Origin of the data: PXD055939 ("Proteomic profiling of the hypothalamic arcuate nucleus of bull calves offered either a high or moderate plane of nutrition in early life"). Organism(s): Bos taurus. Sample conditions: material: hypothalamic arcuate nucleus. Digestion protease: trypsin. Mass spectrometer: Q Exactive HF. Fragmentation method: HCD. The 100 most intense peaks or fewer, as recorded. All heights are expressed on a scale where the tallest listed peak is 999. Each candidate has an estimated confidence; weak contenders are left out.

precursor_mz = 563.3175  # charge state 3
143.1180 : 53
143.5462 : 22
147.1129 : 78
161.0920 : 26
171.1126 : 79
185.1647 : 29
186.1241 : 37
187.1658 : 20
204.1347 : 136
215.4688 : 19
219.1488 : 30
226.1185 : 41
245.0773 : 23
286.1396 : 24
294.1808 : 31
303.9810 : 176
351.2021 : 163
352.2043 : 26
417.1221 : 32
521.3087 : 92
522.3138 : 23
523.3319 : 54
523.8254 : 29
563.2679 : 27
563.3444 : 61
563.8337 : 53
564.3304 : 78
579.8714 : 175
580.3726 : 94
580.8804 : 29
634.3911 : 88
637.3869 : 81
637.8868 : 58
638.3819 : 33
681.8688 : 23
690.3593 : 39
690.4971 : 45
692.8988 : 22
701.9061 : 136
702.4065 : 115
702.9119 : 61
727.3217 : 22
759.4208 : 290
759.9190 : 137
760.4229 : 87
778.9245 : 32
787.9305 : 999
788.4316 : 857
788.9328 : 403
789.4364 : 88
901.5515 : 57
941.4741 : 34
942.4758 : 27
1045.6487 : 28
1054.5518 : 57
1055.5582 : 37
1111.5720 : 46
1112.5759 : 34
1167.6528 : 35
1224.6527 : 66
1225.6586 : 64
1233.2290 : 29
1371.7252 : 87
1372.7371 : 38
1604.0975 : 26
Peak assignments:
a2+ 143.1180
y1+ 147.1129
b2+ 171.1126
y2-H2O+ 186.1241
y2+ 204.1347
int DE 245.0773
b3+ 286.1396
y3+ 351.2021
y3+ isotope 352.2043
int GDED 417.1221
y5+ 521.3087
y5+ isotope 522.3138
y10++ 523.3319
y11++ 579.8714
y11++ isotope 580.3726
y6+ 634.3911
y12++ 637.3869
y12++ isotope 637.8868
y13-H2O++ 692.8988
y13++ 701.9061
y13++ isotope 702.4065
y13++ 2nd isotope 702.9119
y14++ 759.4208
y14++ isotope 759.9190
y14++ 2nd isotope 760.4229
y15-H2O++ 778.9245
y15++ 787.9305
y15++ isotope 788.4316
y15++ 2nd isotope 788.9328
y15++ 3rd isotope 789.4364
y10+ 1045.6487
b10+ 1054.5518
b10+ isotope 1055.5582
b12+ 1224.6527
b12+ isotope 1225.6586
Possible sequences:
#1 IGDEDIGRVVIGLFGK (high)
Elemental formula: C76H126N20O23
Precursor error: +0.1 ppm
Intensity explained: 79%
Bonds covered: 12 of 15
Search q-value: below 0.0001
Observed mass: 1686.931 Da
Residues whose order the peaks leave open: G7-V10